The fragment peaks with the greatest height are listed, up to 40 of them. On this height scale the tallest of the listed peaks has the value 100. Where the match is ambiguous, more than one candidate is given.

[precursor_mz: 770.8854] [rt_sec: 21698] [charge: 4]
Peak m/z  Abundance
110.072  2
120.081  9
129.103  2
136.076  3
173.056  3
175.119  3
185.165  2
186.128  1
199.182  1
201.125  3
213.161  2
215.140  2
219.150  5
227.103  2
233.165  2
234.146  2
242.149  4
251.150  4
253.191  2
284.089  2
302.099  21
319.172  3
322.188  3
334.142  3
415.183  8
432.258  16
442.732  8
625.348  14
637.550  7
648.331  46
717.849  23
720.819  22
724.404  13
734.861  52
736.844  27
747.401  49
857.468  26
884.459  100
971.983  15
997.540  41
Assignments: y8 = 884.459, y7 = 747.401, y6 = 648.331, y9 = 997.540, b3 = 302.099, y4 = 432.258, imm. F = 120.081, y8(2+) = 442.732, b4 = 415.183, internal HI = 251.150, y1 = 175.119, internal VT = 201.125, y3 = 319.172, internal AHI = 322.188, imm. Y = 136.076, b2 = 173.056, b3-H2O = 284.089, internal IV = 213.161, imm. H = 110.072, internal IV-CO = 185.165
Rank 1: DGEIVFGVAHIYASFNDTFIHVTDLSGR (90%)
PTMs: none; Precursor mass error: +2.8 ppm; Explained intensity: 59%; Bond coverage: 10 of 27; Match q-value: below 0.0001; Organism: Toxoplasma gondii; Observed mass: 3079.512 Da; Residues whose order the peaks leave open: D1-G2, V5-F19, T23-D24, S26-G27

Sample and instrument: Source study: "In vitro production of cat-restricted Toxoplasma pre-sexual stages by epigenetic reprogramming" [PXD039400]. Organisms in this study: Homo sapiens and Toxoplasma gondii RH. Recorded for this sample: strain: RH AP2XII-1 mAID / AP2XI-2 mAID; material: infected human foreskin fibroblast cells; genotype: AP2XII-1 and AP2XI-2 conditional double knockdown (auxin-inducible degron); treatment: indole-3-acetic acid (AP2 depletion); time: 48 h; medium: DMEM with 10% fetal bovine serum. Protein cleavage by trypsin. Measured on Q Exactive HF.